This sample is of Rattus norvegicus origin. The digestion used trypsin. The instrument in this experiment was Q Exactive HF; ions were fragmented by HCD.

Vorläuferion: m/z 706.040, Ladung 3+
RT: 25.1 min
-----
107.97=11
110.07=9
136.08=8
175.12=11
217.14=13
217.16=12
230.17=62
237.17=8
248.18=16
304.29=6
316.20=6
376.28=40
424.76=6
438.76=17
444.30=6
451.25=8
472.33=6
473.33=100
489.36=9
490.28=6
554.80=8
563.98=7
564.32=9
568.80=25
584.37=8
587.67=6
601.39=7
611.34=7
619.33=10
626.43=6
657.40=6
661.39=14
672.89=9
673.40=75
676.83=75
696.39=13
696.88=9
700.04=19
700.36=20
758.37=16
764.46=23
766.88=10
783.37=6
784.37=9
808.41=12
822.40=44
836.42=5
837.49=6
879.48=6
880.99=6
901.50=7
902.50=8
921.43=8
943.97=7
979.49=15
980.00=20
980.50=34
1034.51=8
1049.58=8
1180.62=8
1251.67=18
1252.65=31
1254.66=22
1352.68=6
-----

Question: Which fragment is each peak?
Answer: 376.28 is y1 +K(+229.16) | 473.33 is y2 +P | 237.17 is y2++ | 601.39 is y3 +Q | 764.46 is y4 +Y | 879.48 is y5 +D | 438.76 is b3++ +(+229.16)-K(+229.16)C(+57.02)E | 568.80 is b5++ +ME | 619.33 is b6++ +T | 1352.68 is b7 +D | 676.83 is b7++ | 758.37 is b8++ +Y | 822.40 is b9++ +Q | 584.37 is y3-NH3 | 700.04 is parent-H2O+++ | 700.36 is parent-NH3+++ | 136.08 is imm(Y) | 230.17 is tag ion

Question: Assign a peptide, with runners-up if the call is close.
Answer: {"(+229.16)-K(+229.16)C(+57.02)EMETDYQPK(+229.16)": "secure"}